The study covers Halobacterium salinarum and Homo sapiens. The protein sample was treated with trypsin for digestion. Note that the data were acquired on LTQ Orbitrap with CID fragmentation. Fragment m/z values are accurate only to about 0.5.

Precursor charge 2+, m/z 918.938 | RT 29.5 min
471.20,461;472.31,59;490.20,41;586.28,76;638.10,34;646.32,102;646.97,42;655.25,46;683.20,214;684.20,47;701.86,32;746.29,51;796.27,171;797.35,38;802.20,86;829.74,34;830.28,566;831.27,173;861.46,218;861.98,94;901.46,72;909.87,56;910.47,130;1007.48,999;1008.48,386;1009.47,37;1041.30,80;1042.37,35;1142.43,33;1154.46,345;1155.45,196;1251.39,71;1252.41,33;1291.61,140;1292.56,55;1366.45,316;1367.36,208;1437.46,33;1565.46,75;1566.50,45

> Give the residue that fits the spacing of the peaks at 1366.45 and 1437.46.
Observed difference: 71.01. Matching residue: alanine (A). Residue mass: 71.04.

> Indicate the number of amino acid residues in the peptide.
A total of 16 residues.

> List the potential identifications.
DMVAEHFPNPIDAQPR
How sure: 99%
Could also be: nothing close

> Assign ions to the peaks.
471.20 y4
586.28 y5
796.27 y7
1007.48 y9
1154.46 y10
1291.61 y11
646.32 y11²⁺
746.29 y13²⁺
861.46 y15²⁺
683.20 b6
830.28 b7
1041.30 b9
1251.39 b11
1366.45 b12
1437.46 b13
1565.46 b14
701.86 y12-H2O²⁺
655.25 a6
802.20 a7
909.87 precursor-H2O²⁺
472.31 y4 13C
684.20 b6 13C
797.35 y7 13C
831.27 b7 13C
1008.48 y9 13C
1042.37 b9 13C
1155.45 y10 13C
1252.41 b11 13C
1292.56 y11 13C
1367.36 b12 13C
1566.50 b14 13C

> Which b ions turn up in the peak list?
b6, b7, b9, b11, b12, b13 and b14.

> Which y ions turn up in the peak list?
y4, y5, y7, y9, y10, y11, y13 and y15.

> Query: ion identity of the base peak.
The m/z 1007.48 peak is y9, meaning the last 9 residues (PNPIDAQPR), charge 1+.